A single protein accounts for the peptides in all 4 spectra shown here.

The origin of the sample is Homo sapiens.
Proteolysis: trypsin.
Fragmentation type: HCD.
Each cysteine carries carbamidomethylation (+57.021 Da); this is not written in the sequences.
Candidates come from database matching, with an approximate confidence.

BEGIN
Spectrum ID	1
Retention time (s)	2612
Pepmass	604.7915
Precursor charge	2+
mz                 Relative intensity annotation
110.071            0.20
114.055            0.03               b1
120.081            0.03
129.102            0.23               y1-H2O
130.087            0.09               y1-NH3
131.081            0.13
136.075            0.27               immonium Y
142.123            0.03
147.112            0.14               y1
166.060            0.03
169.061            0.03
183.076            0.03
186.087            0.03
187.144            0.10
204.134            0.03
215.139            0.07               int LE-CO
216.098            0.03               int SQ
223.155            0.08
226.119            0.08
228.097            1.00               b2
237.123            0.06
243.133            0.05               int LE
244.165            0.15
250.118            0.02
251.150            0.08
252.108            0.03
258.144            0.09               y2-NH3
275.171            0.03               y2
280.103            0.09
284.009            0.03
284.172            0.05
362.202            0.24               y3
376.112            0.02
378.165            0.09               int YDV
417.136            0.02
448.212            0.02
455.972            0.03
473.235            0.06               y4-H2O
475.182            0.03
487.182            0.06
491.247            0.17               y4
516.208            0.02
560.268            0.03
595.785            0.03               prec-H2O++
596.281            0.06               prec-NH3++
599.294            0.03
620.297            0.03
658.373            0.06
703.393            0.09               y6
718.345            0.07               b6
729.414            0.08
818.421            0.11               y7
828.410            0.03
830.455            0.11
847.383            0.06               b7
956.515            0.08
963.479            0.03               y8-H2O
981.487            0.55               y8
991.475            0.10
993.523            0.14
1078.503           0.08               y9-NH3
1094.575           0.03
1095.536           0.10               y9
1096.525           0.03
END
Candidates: {"(+42.01)-ANYDVLESQK": "firm"}

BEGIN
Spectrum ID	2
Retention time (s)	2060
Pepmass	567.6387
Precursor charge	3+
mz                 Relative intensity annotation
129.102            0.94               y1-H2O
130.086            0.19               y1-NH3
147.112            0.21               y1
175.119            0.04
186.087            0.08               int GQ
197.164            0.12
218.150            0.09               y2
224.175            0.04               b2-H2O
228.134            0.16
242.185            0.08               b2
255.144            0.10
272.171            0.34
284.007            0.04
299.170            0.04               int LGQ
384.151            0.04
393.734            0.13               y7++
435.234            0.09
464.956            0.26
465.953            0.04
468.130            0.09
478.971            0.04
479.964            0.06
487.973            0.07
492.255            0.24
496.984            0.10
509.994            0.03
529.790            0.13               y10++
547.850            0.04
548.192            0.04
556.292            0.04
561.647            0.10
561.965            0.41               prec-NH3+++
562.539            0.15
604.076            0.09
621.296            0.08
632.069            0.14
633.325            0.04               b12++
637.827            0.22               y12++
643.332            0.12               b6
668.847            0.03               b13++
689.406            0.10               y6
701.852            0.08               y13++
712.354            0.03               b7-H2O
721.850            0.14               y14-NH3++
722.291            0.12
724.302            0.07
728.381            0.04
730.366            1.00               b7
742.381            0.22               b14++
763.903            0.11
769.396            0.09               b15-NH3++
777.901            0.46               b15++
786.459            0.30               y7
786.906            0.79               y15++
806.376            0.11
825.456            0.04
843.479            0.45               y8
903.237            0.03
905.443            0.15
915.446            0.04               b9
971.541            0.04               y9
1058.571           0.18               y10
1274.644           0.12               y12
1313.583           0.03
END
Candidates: {"KLGQSESQGPPRAFAK": "firm"}

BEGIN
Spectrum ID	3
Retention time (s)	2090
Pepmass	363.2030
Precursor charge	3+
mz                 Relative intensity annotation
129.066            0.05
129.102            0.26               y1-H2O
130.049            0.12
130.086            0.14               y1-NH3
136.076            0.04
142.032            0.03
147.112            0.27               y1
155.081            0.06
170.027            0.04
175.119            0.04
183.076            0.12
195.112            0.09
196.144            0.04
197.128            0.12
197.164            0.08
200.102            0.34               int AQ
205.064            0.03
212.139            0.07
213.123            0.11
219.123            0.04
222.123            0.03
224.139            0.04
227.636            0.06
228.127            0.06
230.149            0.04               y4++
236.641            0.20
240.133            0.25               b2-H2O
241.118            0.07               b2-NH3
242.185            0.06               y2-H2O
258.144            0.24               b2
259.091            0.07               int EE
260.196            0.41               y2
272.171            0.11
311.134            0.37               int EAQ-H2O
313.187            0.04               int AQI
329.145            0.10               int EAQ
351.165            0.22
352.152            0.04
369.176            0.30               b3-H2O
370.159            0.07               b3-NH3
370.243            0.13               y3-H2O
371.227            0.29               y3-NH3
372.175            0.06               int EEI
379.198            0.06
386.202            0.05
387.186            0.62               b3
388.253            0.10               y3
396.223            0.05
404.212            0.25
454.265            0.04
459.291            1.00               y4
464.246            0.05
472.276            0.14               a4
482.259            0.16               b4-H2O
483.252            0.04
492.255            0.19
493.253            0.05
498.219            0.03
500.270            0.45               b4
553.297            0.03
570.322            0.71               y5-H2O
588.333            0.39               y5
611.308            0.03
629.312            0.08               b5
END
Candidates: {"KEEIEAQIK": "firm"}

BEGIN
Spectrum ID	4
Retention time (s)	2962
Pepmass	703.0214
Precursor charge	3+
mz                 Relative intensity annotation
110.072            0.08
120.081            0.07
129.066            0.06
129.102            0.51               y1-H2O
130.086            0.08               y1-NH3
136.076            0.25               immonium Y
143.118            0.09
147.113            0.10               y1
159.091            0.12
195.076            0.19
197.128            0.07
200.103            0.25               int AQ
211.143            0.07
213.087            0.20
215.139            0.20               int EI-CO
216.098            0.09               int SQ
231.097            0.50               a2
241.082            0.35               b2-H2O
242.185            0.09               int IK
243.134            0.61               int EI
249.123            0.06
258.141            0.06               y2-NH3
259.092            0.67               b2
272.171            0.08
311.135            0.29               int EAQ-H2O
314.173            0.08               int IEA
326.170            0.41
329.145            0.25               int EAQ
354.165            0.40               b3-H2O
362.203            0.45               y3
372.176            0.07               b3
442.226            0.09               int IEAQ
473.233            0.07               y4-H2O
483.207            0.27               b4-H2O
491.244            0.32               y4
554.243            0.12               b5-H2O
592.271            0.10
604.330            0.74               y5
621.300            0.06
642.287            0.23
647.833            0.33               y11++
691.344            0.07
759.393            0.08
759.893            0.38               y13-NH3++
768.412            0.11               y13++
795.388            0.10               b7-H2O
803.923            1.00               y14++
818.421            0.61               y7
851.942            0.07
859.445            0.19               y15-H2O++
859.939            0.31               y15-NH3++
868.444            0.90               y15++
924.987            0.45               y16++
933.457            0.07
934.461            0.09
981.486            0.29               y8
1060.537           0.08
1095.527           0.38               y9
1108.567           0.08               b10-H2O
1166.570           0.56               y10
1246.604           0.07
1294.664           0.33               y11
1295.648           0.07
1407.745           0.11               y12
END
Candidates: {"EEIEAQIKANYDVLESQK": "firm"}

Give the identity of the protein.
26S proteasome non-ATPase regulatory subunit 9 (PSMD9, O00233).

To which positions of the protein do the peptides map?
KEEIEAQIK (30-38), EEIEAQIKANYDVLESQK (31-48), ANYDVLESQK (39-48), KLGQSESQGPPRAFAK (123-138).

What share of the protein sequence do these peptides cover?
The protein has 223 residues and they cover 35 of them (16%).